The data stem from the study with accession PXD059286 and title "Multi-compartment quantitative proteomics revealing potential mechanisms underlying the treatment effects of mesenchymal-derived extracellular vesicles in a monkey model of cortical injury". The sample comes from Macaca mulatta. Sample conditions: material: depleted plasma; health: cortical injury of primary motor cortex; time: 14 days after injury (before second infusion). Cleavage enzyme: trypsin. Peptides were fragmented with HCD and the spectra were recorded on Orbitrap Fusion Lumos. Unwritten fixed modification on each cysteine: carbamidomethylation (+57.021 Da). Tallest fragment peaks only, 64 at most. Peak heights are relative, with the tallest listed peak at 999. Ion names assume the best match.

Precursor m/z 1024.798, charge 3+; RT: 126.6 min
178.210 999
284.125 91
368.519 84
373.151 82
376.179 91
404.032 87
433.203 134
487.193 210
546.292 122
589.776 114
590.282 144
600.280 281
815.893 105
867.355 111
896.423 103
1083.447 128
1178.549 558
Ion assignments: y(3) 376.179 | y(4) 433.203 | y(5) 546.292 | y(10) 1178.549 | y(10)²⁺ 589.776 | b(4) 373.151 | b(5) 487.193 | b(6) 600.280 | internal-PGE 284.125 | y(10)²⁺ isotope 590.282
Shortlist:
1) (-17.03)-QGFGNIATNTDGKNYCGLPGEYWLGNDK | 90%
Mods: cyclisation to pyroglutamate on the N-terminus
Molecular formula: C135H194N36O45S
Calculated monoisotopic mass: 3071.3719 Da
Matched intensity: 53%
Cleavages seen: 7 of 27
Measured neutral mass: 3071.372 Da
Residues whose order the peaks leave open: Q1-G4, A7-L18, P19-W23, N26-K28